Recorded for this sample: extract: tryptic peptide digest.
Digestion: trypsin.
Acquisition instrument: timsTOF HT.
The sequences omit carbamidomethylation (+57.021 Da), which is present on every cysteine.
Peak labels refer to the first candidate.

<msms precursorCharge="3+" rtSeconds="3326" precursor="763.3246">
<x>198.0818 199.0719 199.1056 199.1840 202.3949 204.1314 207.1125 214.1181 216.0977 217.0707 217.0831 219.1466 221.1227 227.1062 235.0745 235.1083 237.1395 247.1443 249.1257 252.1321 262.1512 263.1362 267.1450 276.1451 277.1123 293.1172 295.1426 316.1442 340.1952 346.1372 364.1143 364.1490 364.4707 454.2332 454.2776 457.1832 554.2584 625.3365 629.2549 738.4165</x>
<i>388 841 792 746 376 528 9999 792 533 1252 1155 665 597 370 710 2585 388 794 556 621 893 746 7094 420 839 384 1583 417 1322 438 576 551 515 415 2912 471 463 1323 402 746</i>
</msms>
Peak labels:
262.1512,y2
554.2584,y4
235.1083,b2
364.1490,b3
346.1372,b3-18
207.1125,a2
364.1143,M[Oxidation]SE internal
Suggested sequence: SFEAGHDAFM[Oxidation]SEFVYEYSR
Confidence: tentative
Other contenders: -
Precursor neutral mass: 2286.952 Da